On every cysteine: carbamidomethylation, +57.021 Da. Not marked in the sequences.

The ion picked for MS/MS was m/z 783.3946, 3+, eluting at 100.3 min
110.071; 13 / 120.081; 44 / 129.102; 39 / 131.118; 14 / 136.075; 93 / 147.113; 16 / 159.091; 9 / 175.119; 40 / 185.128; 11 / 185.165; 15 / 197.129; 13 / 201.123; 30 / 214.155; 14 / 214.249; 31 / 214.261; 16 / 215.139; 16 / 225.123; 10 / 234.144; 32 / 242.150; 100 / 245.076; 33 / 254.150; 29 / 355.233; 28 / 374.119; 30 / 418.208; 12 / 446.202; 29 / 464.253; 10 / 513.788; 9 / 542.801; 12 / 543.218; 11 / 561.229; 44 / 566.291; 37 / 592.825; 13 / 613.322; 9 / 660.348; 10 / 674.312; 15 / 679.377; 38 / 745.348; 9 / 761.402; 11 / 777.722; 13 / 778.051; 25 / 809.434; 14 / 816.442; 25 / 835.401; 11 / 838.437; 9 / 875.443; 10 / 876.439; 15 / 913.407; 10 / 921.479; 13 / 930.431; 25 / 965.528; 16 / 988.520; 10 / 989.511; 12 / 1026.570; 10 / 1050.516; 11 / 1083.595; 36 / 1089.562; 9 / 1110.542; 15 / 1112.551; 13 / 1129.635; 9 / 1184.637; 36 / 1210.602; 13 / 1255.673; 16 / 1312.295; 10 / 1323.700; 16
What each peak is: 110.071 H immonium; 120.081 F immonium; 129.102 y1-H2O; 136.075 Y immonium; 147.113 y1; 185.128 internal-LA; 234.144 y2; 242.150 internal-LGA; 418.208 a4; 446.202 b4; 513.788 y10++; 543.218 b5-H2O; 561.229 b5; 566.291 y6; 592.825 y12++; 674.312 b6; 679.377 y7; 745.348 b7; 777.722 precursor-NH3+++; 778.051 precursor-NH3+++ 13C; 816.442 y8; 835.401 b16++; 913.407 b9-NH3; 930.431 b9; 1026.570 y10; 1083.595 y11; 1110.542 y22++; 1184.637 y12; 1255.673 y13
Plausible peptides:
#1 KN(-nh3)GYDLAANYATGPLHLGAGFSK (confidence 70%)
Measured neutral mass: 2347.162 Da

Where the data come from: Enzymatic digestion was performed using trypsin. Spectrometer: Q Exactive HF.